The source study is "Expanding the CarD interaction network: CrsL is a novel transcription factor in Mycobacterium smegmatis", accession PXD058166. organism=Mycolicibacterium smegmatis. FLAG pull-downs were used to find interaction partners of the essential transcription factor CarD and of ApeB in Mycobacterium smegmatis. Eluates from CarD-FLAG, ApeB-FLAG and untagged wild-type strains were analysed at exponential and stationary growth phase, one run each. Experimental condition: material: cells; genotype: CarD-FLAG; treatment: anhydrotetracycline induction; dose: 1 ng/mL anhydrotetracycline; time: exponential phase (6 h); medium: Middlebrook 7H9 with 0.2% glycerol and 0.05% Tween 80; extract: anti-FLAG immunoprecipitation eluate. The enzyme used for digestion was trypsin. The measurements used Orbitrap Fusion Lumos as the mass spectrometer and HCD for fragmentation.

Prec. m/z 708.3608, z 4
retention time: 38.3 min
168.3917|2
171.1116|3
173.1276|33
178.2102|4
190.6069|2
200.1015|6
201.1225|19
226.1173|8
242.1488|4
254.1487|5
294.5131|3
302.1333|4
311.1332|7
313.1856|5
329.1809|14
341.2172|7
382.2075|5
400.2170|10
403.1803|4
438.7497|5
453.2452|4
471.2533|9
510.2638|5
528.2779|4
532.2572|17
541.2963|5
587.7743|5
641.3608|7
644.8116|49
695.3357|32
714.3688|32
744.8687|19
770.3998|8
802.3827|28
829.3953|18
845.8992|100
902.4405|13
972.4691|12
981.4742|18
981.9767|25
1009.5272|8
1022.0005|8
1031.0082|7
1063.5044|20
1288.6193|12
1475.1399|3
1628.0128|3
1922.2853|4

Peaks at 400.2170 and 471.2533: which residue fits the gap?
Delta = 71.0363; match: alanine (A) (residue mass 71.0371).

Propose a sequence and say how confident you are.
SLQAAGLEVGTISDVTPQPHN[Deamidated]GC[Carbamidomethyl]RPPK
Match confidence: 0.99

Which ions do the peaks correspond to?
341.2172 = y3 | 171.1116 = y3²⁺ | 714.3688 = y6 | 829.3953 = y7 | 1063.5044 = y9 | 532.2572 = y9²⁺ | 1288.6193 = y11 | 644.8116 = y11²⁺ | 695.3357 = y12²⁺ | 744.8687 = y13²⁺ | 802.3827 = y14²⁺ | 845.8992 = y15²⁺ | 902.4405 = y16²⁺ | 981.4742 = y18²⁺ | 1031.0082 = y19²⁺ | 201.1225 = b2 | 329.1809 = b3 | 400.2170 = b4 | 471.2533 = b5 | 528.2779 = b6 | 641.3608 = b7 | 770.3998 = b8 | 587.7743 = y10-NH3²⁺ | 972.4691 = y18-H2O²⁺ | 1022.0005 = y19-H2O²⁺ | 382.2075 = b4-H2O | 453.2452 = b5-H2O | 510.2638 = b6-H2O | 1009.5272 = b11-H2O | 173.1276 = a2 | 200.1015 = internal-QA | 226.1173 = internal-PQ | 242.1488 = internal-LQ | 302.1333 = internal-SDV | 313.1856 = internal-LQA | 403.1803 = internal-SDVT | 981.9767 = y18²⁺+i

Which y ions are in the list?
y3, y6, y7, y9, y11, y12, y13, y14, y15, y16, y18 and y19.

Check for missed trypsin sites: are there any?
No, none.

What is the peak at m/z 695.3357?
The m/z 695.3357 peak is y12²⁺, meaning the last 12 residues (TPQPHNGCRPPK), charge 2+.

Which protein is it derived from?
Small ribosomal subunit protein uS11 (rpsK, A0QSL6), residues 108 to 134.